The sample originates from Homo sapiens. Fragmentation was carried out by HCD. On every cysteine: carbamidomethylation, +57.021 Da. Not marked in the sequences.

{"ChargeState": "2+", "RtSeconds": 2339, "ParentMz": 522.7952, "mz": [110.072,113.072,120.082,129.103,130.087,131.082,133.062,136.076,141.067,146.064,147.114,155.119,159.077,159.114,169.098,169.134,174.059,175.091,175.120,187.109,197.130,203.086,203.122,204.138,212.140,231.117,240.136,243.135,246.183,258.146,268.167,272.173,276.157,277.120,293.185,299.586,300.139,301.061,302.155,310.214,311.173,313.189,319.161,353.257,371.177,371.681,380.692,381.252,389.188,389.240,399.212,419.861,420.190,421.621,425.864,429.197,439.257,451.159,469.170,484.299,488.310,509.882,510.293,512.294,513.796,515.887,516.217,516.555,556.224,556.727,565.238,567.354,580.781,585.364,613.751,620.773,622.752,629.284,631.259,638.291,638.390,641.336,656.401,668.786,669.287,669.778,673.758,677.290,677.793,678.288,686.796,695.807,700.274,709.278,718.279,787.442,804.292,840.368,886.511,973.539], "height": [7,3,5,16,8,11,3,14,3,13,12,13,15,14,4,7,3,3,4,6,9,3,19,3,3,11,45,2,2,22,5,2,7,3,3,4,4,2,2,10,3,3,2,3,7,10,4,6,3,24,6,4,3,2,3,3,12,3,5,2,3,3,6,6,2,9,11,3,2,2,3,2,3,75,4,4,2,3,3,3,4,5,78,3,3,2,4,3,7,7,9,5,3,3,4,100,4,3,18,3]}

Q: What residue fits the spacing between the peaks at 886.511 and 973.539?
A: Observed difference: 87.028. Matching residue: serine (S). Residue mass: 87.032.

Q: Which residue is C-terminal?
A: K = lysine.

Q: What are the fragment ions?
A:
- 147.114: y1 +K
- 276.157: y2 +E
- 389.240: y3 +L
- 488.310: y4 +V
- 585.364: y5 +P
- 293.185: y5++
- 656.401: y6 +A
- 787.442: y7 +M
- 886.511: y8 +V
- 973.539: y9 +S
- 159.077: b2 +AS
- 258.146: b3 +V
- 389.188: b4 +M
- 129.103: y1-H2O
- 130.087: y1-NH3
- 567.354: y5-H2O
- 638.390: y6-H2O
- 141.067: b2-H2O
- 240.136: b3-H2O
- 371.177: b4-H2O
- 131.082: a2
- 159.114: int SV-CO
- 169.098: int AP
- 169.134: int PV-CO
- 175.091: int MA-CO
- 187.109: int SV
- 197.130: int PV
- 203.086: int MA
- 203.122: int VM-CO
- 231.117: int VM
- 243.135: int LE
- 268.167: int APV
- 300.139: int MAP
- 302.155: int VMA
- 310.214: int PVL
- 381.252: int APVL
- 439.257: int PVLE

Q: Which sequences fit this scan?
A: ASVMAPVLEK
Reliability: 99%

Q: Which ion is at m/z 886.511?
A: The ion y8 gives the peak at m/z 886.511; it corresponds to the last 8 residues (VMAPVLEK), charge 1+.